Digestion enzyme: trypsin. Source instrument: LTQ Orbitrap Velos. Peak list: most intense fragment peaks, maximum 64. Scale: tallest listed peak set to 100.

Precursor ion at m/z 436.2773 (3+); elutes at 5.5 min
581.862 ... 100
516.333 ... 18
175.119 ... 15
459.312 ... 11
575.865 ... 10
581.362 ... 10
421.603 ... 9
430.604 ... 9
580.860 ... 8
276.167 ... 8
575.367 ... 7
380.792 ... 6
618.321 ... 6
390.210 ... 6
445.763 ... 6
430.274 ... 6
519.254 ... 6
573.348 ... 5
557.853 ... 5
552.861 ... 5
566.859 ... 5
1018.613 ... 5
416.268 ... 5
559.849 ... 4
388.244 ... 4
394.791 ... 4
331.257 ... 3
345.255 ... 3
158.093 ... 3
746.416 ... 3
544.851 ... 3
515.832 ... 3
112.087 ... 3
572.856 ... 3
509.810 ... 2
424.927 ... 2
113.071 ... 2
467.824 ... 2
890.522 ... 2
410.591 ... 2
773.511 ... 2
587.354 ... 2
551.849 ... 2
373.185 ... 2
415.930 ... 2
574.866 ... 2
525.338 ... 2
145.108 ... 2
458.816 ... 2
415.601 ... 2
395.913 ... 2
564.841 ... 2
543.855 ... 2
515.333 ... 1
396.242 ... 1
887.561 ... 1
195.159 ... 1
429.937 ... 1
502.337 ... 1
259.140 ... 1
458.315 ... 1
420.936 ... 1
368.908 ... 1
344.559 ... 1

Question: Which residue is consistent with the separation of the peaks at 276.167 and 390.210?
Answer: Observed difference: 114.043. Matching residue: asparagine (N). Residue mass: 114.043.

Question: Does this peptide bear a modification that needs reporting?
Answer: Modified: yes (an iTRAQ 4-plex tag on the N-terminus, an iTRAQ 4-plex tag on K1 and an iTRAQ 4-plex tag on K2).

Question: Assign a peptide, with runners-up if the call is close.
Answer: [iTRAQ4plex]-K[iTRAQ4plex]K[iTRAQ4plex]VENTR, probability 0.99

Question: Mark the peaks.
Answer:
imm. R-NH3	112.087
whole tag	145.108
y1-NH3	158.093
y1	175.119
y2-NH3	259.140
y2	276.167
b2 2+	345.255
y3-NH3	373.185
y3	390.210
b3 2+	394.791
precursor-H2O 3+	430.274
precursor-NH3 3+	430.604
y6 2+	445.763
b4 2+	459.312
b5 2+	516.333
y4	519.254
b6-H2O 2+	557.853
b6 2+	566.859
y5	618.321
y6	890.522